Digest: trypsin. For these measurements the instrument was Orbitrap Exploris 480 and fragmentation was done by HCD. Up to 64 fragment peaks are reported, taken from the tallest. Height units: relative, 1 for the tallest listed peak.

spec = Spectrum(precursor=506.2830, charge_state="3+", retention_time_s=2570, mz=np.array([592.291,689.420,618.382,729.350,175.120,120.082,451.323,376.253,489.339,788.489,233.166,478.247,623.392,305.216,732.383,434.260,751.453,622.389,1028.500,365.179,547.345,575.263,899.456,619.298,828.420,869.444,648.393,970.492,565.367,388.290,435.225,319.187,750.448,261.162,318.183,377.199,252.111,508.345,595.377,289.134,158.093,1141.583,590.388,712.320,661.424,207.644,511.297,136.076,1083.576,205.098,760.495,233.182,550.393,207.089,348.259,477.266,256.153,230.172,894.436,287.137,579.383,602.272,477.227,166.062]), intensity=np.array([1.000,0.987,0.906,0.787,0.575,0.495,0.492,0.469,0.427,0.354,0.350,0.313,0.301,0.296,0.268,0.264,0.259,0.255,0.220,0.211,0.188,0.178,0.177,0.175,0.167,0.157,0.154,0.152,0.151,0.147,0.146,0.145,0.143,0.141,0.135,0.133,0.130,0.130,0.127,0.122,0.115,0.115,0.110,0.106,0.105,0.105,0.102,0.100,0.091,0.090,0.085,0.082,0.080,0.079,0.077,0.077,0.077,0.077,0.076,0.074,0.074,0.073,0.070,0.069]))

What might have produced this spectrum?
(+304.21)-AIEAVHNTAMR (0.99)

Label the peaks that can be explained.
y1-NH3 = 158.093 | y1 = 175.120 | internal HN = 252.111 | internal NTA = 287.137 | y2-NH3 = 289.134 | intact tag = 305.216 | a1 = 348.259 | y6²⁺ = 365.179 | b1 = 376.253 | y3 = 377.199 | y4 = 478.247 | b2 = 489.339 | b7-H2O²⁺ = 511.297 | y5-NH3 = 575.263 | a3 = 590.388 | y5 = 592.291 | b3 = 618.382 | a4 = 661.424 | b4 = 689.420 | y6-NH3 = 712.320 | y6 = 729.350 | a5 = 760.495 | b5 = 788.489 | y7 = 828.420 | y8 = 899.456 | y9 = 1028.500 | y10 = 1141.583